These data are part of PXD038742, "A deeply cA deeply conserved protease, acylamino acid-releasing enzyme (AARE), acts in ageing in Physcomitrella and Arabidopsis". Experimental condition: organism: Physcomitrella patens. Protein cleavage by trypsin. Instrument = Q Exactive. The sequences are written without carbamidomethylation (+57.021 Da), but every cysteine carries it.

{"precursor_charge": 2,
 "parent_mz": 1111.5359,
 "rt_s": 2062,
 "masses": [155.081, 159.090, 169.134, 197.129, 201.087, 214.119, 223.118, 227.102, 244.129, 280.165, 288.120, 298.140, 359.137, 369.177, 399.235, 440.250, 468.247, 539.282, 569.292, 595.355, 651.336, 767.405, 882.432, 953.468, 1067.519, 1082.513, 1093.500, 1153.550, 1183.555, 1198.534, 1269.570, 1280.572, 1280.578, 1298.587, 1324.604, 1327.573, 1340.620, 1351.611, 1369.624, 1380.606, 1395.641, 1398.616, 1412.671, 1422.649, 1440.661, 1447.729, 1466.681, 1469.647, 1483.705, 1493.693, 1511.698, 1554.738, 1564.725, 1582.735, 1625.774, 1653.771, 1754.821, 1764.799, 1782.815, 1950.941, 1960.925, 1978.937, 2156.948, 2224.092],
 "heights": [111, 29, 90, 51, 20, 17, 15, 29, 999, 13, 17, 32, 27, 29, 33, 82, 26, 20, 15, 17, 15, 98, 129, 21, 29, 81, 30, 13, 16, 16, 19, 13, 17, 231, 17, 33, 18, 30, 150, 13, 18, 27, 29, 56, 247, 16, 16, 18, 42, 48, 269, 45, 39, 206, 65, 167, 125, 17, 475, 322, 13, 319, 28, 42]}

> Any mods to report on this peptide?
No reportable modification.

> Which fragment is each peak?
- y3 +PGA, 244.13
- y5 +PV, 440.25
- y6 +E, 569.29
- b3 +IER, 399.24
- b5 +PV, 595.36
- b7 +GD, 767.41
- b8 +D, 882.43
- b9 +A, 953.47
- b10 +E, 1082.51
- b11 +T, 1183.56
- b12 +D, 1298.59
- b13 +A, 1369.62
- b14 +A, 1440.66
- b15 +A, 1511.70
- b16 +A, 1582.74
- b17 +A, 1653.77
- b18 +E, 1782.82
- b20 +PV, 1978.94
- b12-H2O, 1280.58
- b13-H2O, 1351.61
- b14-H2O, 1422.65
- b15-H2O, 1493.69
- b16-H2O, 1564.73
- b18-H2O, 1764.80
- b20-H2O, 1960.93
- a14, 1412.67
- a15, 1483.71
- a16, 1554.74
- a17, 1625.77
- a18, 1754.82
- a20, 1950.94
- internal PG, 155.08
- internal PV-CO, 169.13
- internal PV, 197.13
- internal AE, 201.09
- internal AAA, 214.12
- internal EP, 227.10
- internal TDA, 288.12
- internal AEP, 298.14
- internal PVGD, 369.18

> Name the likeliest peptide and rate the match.
IERPVGDDAETDAAAAAEPVPGA
Est. probability: 0.90
Other possibilities: EIRPVGDDAETDAAAAAEPVPGA (prob. 0.05)